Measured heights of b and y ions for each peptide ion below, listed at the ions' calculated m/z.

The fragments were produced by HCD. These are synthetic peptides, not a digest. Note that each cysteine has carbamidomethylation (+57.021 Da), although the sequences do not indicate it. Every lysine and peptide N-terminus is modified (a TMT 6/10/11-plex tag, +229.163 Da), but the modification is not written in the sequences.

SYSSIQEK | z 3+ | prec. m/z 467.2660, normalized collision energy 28
317.192 <448> [y3++]  376.276 <7612> [y1]  480.266 <4775> [b2]  505.318 <8359> [y2]  567.298 <2686> [b3]  633.377 <10000> [y3]
654.330 <6719> [b4]  746.461 <895> [y4]  767.414 <1343> [b5]

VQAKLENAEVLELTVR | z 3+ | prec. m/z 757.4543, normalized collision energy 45
175.119 <10000> [y1]  274.187 <1100> [y2]  329.239 <5200> [b1]  375.235 <1000> [y3]  443.300 <2400> [b4++]  457.297 <4900> [b2]
488.319 <3999> [y4]  499.842 <1300> [b5++]  528.334 <2000> [b3]  564.363 <2700> [b6++]  617.362 <1100> [y5]  621.385 <4199> [b7++]
656.903 <3401> [b8++]  721.424 <9199> [b9++]  730.446 <1801> [y6]  770.959 <2500> [b10++]  827.501 <800> [b11++]  829.514 <2000> [y7]
885.592 <400> [b4]  892.022 <300> [b12++]  958.557 <900> [y8]  1029.594 <1400> [y9]  1143.637 <1600> [y10]  1241.762 <300> [b7]
1272.679 <1200> [y11]  1385.763 <1100> [y12]

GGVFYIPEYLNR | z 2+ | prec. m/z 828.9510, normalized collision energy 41
175.119 <4399> [y1]  287.192 <1200> [b1]  289.162 <1000> [y2]  344.213 <3799> [b2]  402.246 <600> [y3]  443.282 <5601> [b3]
565.309 <3501> [y4]  590.350 <10000> [b4]  694.352 <300> [y5]  753.413 <8999> [b5]  791.405 <3401> [y6]  866.497 <3401> [b6]
904.489 <800> [y7]  1067.552 <700> [y8]  1092.593 <700> [b8]  1214.620 <800> [y9]  1313.689 <200> [y10]  1370.710 <300> [y11]

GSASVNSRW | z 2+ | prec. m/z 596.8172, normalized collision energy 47
205.097 <700> [y1]  287.192 <1100> [b1]  361.198 <500> [y2]  374.224 <2000> [b2]  445.261 <3999> [b3]  448.230 <500> [y3]
494.772 <600> [b8++]  532.293 <10000> [b4]  631.361 <2400> [b5]  661.342 <300> [y5]  745.404 <1801> [b6]  748.374 <300> [y6]
819.411 <400> [y7]  906.443 <200> [y8]

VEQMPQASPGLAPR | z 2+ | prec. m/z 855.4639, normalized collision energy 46
175.119 <3301> [y1]  272.172 <3501> [y2]  329.239 <6299> [b1]  343.209 <900> [y3]  456.293 <300> [y4]  458.281 <10000> [b2]
513.314 <300> [y5]  586.340 <10000> [b3]  610.367 <2100> [y6]  697.399 <600> [y7]  717.380 <5298> [b4]  768.436 <600> [y8]
814.433 <200> [b5]  896.495 <300> [y9]  942.492 <800> [b6]  993.548 <1600> [y10]  1013.529 <200> [b7]  1124.588 <300> [y11]
1252.647 <200> [y12]

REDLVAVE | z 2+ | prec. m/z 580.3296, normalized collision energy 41
148.060 <3823> [y1]  247.129 <2059> [y2]  372.216 <7351> [b4++]  386.271 <588> [b1]  421.750 <10000> [b5++]  457.269 <7940> [b6++]
506.803 <588> [b7++]  515.314 <588> [b2]  630.341 <7645> [b3]  743.425 <6174> [b4]  842.493 <5585> [b5]  913.530 <5879> [b6]

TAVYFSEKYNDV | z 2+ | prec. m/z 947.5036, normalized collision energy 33
331.218 <2500> [b1]  402.255 <4199> [b2]  501.323 <4800> [b3]  664.387 <2900> [b4]  692.897 <2300> [b8++]  774.429 <2100> [b9++]
811.455 <1500> [b5]  831.451 <2700> [b10++]  867.477 <1500> [y5]  888.964 <10000> [b11++]  898.487 <4399> [b6]  996.520 <500> [y6]
1027.530 <800> [b7]  1083.552 <1600> [y7]  1230.620 <1600> [y8]  1393.684 <2200> [y9]  1492.752 <700> [y10]  1563.789 <600> [y11]

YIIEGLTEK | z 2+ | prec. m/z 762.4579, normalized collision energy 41
376.276 <3501> [y1]  393.234 <10000> [b1]  505.318 <2000> [y2]  506.318 <6602> [b2]  606.366 <2000> [y3]  619.402 <2500> [b3]
719.450 <600> [y4]  748.444 <2200> [b4]  776.472 <2200> [y5]  805.466 <2100> [b5]  905.514 <1600> [y6]  918.550 <800> [b6]
1018.598 <1200> [y7]  1019.597 <700> [b7]  1131.682 <700> [y8]  1148.640 <200> [b8]

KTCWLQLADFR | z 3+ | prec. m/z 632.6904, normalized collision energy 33
175.119 <600> [y1]  294.218 <200> [b1++]  322.187 <10000> [y2]  424.757 <500> [b3++]  508.251 <100> [y4]  517.797 <900> [b4++]
574.339 <1200> [b5++]  587.428 <100> [b1]  621.336 <300> [y5]  638.368 <2700> [b6++]  694.910 <900> [b7++]  730.428 <500> [b8++]
749.394 <300> [y6]  787.942 <6699> [b9++]  861.476 <100> [b10++]  862.478 <300> [y7]  1147.670 <100> [b5]